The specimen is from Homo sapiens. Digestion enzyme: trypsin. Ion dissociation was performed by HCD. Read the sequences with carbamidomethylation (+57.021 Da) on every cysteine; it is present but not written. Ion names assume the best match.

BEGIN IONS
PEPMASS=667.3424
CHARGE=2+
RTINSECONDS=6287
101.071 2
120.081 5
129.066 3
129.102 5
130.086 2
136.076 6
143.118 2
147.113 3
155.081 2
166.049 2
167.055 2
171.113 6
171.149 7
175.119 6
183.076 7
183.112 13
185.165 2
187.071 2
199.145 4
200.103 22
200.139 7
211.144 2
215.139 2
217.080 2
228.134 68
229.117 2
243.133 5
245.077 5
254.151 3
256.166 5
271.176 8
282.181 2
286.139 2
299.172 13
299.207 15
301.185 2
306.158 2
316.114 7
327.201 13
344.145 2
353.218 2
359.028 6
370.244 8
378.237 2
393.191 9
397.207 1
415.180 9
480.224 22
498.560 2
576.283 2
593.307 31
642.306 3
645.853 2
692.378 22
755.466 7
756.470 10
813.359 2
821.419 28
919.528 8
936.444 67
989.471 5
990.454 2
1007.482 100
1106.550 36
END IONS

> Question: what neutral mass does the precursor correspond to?
It is 1332.670 Da, since (m/z − 1.00728) × 2 gives that value.

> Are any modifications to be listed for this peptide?
No.

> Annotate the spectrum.
y1 +R	175.119
y2 +M	306.158
y3 +S	393.191
y4 +S	480.224
y5 +I	593.307
y6 +V	692.378
y7 +E	821.419
y8 +D	936.444
y9 +A	1007.482
y10 +V	1106.550
b2 +AG	129.066
b3 +V	228.134
b4 +V	327.201
b7 +ADE	642.306
y5-NH3	576.283
y9-H2O	989.471
y9-NH3	990.454
a2	101.071
a3	200.139
a4	299.207
int(VA-CO)	143.118
int(VA)	171.113
int(VV-CO)	171.149
int(AD)	187.071
int(VV)	199.145
int(DE-CO)	217.080
int(EV)	229.117
int(DE)	245.077
int(GVV)	256.166
int(VAD)	286.139
int(ADE)	316.114
int(DEV)	344.145
int(VADE)	415.180

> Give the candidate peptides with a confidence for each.
AGVVADEVISSMR - 99%

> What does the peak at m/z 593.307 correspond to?
m/z 593.307 is labelled y5, which refers to the last 5 residues (ISSMR), charge 1+.

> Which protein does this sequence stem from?
Bile salt export pump (ABCB11, O95342), residues 277 to 289.

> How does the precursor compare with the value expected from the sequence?
The calculated m/z is 667.3427, so the error is -0.4 ppm.